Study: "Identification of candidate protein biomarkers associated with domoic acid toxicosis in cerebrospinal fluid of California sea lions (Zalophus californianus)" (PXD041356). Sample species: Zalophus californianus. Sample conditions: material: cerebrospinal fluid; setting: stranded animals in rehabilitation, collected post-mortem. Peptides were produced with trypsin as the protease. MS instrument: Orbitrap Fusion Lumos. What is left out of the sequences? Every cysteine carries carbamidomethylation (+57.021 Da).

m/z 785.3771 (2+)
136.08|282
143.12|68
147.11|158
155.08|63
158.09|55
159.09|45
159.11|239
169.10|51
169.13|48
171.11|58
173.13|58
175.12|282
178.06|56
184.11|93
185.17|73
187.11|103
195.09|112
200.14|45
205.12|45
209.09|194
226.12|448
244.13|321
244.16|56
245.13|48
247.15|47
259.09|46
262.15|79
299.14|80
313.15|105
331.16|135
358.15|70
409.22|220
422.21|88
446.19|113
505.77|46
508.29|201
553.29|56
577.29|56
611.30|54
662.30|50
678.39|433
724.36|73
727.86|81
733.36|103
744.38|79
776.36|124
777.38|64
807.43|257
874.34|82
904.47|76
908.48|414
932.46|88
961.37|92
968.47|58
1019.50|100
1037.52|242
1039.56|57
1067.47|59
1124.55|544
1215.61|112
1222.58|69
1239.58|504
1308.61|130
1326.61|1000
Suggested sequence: DKSDSETEGLVFSR, probability 99%
Theoretical neutral mass: 1568.7318 Da | Error: +5.0 ppm | Bond coverage: 12 of 13 | From protein: Protein 4.1 (EPB41L1, A0A6J2FHG5) | Location: 1437-1450 | Species: Zalophus californianus
Assigned peaks:
  1326.61 y12
  1124.55 y10
  1239.58 y11
  226.12 b2-H2O
  678.39 y6
  908.48 y8
  244.13 b2
  175.12 y1
  807.43 y7
  1037.52 y9
  409.22 y3
  508.29 y4
  331.16 b3
  776.36 precursor-H2O++
  446.19 b4
  313.15 b3-H2O
  1019.50 y9-H2O
  874.34 b8-H2O
  727.86 y13++
  262.15 y2
  143.12 internal-GL-CO
  171.11 internal-GL
  158.09 y1-NH3
  245.13 y2-NH3